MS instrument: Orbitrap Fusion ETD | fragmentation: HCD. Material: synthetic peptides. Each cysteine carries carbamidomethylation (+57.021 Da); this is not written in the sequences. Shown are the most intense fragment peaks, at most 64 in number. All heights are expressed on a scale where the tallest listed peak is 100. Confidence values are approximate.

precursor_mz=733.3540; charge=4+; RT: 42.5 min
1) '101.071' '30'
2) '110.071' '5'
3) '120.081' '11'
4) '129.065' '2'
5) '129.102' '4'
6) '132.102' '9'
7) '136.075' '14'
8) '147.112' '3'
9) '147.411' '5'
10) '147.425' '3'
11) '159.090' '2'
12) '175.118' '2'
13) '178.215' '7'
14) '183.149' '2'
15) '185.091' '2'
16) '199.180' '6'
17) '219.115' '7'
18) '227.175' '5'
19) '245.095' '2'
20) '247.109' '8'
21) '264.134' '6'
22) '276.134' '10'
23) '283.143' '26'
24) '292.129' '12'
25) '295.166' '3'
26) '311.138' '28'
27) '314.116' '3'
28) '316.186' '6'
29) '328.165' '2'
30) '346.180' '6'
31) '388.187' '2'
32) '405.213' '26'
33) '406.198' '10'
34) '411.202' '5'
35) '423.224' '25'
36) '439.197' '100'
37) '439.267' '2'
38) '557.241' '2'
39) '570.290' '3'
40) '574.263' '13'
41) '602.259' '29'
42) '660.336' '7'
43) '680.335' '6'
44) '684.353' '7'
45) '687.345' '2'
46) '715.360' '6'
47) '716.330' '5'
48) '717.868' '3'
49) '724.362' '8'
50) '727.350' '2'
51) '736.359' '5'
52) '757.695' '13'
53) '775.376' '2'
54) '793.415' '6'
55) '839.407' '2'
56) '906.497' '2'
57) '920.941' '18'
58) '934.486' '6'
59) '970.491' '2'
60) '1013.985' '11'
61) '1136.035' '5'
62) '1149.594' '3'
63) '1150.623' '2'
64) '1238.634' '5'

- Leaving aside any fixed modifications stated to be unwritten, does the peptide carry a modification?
  Modified: yes (oxidation on M1 and oxidation on M9).

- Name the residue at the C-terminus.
  R, that is, arginine.

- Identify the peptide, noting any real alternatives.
  M[Oxidation]VVVSGAPM[Oxidation]SVYQDYSLHHISQFFR 99%

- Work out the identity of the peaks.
  101.071 is Imm-Q; 920.941 is y14++; 136.075 is Imm-Y; 757.695 is y18+++; 120.081 is Imm-F; 1013.985 is y16++; 247.109 is b2; 684.353 is y5; 219.115 is a2; 660.336 is b7; 934.486 is y7; 346.180 is b3; 110.071 is Imm-H; 1136.035 is y18++; 717.868 is y11++; 839.407 is y13++; 175.118 is y1; 328.165 is b3-H2O; 775.376 is y12++; 970.491 is y15++

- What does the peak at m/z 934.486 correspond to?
  The ion observed at m/z 934.486 is y7. It represents the last 7 residues (HISQFFR), charge 1+.